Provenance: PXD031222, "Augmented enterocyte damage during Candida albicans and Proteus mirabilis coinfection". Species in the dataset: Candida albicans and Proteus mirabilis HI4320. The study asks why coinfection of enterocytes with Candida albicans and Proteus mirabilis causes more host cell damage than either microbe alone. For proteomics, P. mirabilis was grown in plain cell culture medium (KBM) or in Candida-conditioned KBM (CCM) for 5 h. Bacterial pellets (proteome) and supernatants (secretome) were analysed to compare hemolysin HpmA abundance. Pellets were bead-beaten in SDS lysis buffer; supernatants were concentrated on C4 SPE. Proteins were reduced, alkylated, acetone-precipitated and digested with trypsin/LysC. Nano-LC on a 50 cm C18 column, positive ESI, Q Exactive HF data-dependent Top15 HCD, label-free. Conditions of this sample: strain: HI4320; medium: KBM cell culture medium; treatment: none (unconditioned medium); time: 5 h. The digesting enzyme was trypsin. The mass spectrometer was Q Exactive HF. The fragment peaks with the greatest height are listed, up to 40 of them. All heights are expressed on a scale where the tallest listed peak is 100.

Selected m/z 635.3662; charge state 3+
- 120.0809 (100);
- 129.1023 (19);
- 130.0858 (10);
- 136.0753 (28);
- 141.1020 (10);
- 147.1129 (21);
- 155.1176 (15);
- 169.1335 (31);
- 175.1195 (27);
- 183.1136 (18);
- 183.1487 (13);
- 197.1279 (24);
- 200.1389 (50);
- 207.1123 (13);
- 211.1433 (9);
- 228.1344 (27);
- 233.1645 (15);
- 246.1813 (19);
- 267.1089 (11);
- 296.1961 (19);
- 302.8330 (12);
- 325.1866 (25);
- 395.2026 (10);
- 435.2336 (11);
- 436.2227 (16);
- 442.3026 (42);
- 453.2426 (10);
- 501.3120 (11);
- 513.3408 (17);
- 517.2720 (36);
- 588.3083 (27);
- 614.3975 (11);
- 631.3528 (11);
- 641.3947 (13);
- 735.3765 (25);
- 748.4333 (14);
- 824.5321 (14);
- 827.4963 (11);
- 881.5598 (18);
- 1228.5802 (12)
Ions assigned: [(147.1129, "y(1) +K"), (246.1813, "y(2) +V"), (442.3026, "y(4) +PV"), (513.3408, "y(5) +A"), (641.3947, "y(6) +Q"), (827.4963, "y(8) +SV"), (325.1866, "b(3) +QPV"), (453.2426, "b(4) +Q"), (748.4333, "b(7) +PVV"), (129.1023, "y(1)-H2O"), (130.0858, "y(1)-NH3"), (435.2336, "b(4)-H2O"), (436.2227, "b(4)-NH3"), (631.3528, "b(6)-H2O"), (296.1961, "int. PVV")]
Proposed sequence: QPVQPVVVTESVQAPVVK, high
Molecular formula: C86H146N22O26 | Error: -0.6 ppm | Intensity explained: 31% | Bond coverage: 9 of 17 | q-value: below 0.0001 | From protein: Negative modulator of initiation of replication (seqA, B4ESN7) | Protein positions: 39-56 | Measured neutral mass: 1903.077 Da